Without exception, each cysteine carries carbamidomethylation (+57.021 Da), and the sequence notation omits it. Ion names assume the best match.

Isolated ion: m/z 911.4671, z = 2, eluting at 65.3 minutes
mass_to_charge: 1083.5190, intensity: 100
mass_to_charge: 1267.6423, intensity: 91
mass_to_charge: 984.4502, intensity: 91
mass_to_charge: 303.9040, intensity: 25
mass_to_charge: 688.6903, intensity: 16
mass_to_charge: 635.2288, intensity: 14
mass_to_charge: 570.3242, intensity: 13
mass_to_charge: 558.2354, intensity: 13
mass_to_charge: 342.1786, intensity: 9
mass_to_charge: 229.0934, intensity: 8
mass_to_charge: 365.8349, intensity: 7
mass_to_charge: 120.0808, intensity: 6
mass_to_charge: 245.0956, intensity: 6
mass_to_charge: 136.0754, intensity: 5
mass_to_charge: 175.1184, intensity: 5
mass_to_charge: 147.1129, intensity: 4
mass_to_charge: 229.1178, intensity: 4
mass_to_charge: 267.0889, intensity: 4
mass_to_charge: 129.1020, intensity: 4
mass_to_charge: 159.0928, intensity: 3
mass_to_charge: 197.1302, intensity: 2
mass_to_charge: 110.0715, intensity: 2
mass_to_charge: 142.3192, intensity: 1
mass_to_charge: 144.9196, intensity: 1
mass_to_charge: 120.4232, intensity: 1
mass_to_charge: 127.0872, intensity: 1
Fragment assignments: 175.1184 y1 +R; 984.4502 y7; 1083.5190 y8 +V; 1267.6423 y10 +AL; 229.0934 b2 +NN; 342.1786 b3 +L; 136.0754 Y immonium; 159.0928 W immonium
Interpretation: NNLNVALVYMESWLR (fairly high)
Modifications: none
Calculated mass: 1820.9243 Da
Precursor error: -2.6 ppm
Matched intensity: 71%
Cleavages seen: 6 of 14
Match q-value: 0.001

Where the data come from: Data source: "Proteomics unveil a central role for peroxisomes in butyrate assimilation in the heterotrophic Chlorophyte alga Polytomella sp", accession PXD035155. The sample was taken from Polytomella sp. SAG 198.80. Sample details: strain: SAG 198.80; material: cells; medium: HAP medium with acetate (1 gC/L); time: exponential growth phase. Proteins were subjected to digestion with trypsin. The instrument was Q Exactive HF.